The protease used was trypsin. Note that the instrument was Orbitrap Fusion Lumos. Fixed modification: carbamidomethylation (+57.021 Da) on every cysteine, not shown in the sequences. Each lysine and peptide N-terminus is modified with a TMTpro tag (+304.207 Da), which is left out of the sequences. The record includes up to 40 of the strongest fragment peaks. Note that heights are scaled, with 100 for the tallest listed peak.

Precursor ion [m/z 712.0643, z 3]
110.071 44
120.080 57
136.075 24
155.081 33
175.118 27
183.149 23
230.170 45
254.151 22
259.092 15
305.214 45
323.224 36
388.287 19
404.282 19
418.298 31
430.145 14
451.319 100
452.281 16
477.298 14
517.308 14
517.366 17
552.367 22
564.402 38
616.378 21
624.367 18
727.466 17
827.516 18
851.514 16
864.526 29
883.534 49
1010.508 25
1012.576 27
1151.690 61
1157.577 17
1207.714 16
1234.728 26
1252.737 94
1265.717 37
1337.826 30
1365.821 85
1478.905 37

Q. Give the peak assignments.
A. 451.319 is y1, 564.402 is y2, 727.466 is y3, 864.526 is y4, 477.298 is b2, 624.367 is b3, 1010.508 is b6, 1157.577 is b7, 110.071 is Imm-H, 120.080 is Imm-F, 136.075 is Imm-Y, 305.214 is cleaved tag

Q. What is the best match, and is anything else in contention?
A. TAFQEEFIHYLK
How sure: high, 99%

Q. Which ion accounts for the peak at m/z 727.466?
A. The m/z 727.466 peak is y3, meaning the last 3 residues (YLK), charge 1+.

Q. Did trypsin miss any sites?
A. No missed sites.

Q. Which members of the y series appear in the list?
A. y1, y2, y3 and y4.